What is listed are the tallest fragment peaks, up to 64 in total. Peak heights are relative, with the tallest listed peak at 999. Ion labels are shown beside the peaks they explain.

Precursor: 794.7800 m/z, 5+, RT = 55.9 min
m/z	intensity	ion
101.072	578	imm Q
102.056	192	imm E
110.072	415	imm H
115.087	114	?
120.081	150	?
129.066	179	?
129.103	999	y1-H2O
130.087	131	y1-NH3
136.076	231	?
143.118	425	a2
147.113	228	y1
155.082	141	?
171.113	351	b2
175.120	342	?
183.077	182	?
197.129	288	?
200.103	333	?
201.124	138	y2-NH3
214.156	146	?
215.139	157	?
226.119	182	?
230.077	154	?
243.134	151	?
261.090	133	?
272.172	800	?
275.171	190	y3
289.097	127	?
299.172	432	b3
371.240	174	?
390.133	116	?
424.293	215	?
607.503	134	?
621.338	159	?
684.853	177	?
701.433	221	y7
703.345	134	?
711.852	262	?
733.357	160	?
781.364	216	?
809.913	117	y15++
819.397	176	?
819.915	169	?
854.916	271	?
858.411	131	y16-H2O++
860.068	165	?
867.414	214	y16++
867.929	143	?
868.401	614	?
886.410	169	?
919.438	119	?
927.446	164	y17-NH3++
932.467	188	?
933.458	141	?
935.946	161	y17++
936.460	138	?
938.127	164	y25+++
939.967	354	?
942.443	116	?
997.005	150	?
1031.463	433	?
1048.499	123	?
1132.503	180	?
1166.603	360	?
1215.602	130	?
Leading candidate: VAQLEAQ(deam)C(cam)QEPC(cam)KDTVQIHDITGKDC(cam)QDIANKGAK
Assignment confidence: very low
Also possible: VAQLEAQC(cam)Q(deam)EPC(cam)KDTVQIHDITGKDC(cam)QDIANKGAK (very low); VAQLEAQC(cam)QEPC(cam)KDTVQ(deam)IHDITGKDC(cam)QDIANKGAK (very low); VAQLEAQC(cam)QEPC(cam)KDTVQIHDITGKDC(cam)Q(deam)DIANKGAK (very low)
Too few site-determining ions to place the modification firmly.
Protein match: Fibrinogen gamma chain (FGG, P02679)
Organism: Homo sapiens
Neutral mass: 3968.864 Da

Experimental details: Origin (species): Homo sapiens. The sample: material: peripheral blood mononuclear cells; treatment: inflammatory stimulation; extract: nuclear proteins; method: Q Exactive LC-MS/MS. Proteins were digested with trypsin. Acquired with HCD fragmentation.